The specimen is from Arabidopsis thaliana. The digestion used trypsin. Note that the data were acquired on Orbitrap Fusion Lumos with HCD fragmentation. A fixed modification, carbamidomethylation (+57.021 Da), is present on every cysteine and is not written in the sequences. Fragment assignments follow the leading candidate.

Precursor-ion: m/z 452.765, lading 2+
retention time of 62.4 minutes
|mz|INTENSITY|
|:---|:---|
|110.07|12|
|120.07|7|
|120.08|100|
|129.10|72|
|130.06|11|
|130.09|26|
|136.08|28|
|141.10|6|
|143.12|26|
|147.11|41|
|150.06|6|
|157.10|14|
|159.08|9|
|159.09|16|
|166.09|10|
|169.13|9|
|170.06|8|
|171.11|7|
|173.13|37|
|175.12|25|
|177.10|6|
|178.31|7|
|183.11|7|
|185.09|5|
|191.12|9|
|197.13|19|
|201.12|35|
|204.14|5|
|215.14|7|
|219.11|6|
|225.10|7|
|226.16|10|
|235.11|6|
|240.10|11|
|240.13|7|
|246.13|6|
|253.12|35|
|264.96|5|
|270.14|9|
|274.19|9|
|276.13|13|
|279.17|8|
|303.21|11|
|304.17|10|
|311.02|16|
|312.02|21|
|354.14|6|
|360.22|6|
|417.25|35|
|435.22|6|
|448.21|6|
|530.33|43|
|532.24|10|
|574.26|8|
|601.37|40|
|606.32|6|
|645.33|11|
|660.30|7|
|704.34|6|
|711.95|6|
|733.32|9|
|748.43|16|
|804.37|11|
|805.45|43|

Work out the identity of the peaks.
{"y1 +K": 147.11, "y4 +GGV": 360.22, "y5 +G": 417.25, "y6 +L": 530.33, "y7 +A": 601.37, "y8 +F": 748.43, "y9 +G": 805.45, "b2 +VG": 157.10, "b3 +F": 304.17, "y1-NH3": 130.09, "a2": 129.10, "int. LG-CO": 143.12, "int. LG": 171.11, "int. FA-CO": 191.12, "int. FA": 219.11, "int. GFA": 276.13, "immonium F": 120.08}

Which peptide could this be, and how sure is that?
#1 VGFALGGGVK, probability 99%

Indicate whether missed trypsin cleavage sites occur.
It has none.

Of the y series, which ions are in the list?
y1, y4, y5, y6, y7, y8 and y9.

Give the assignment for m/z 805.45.
m/z: 805.45 | Ion: y9 | Description: the last 9 residues (GFALGGGVK), charge 1+

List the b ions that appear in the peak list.
b2 and b3.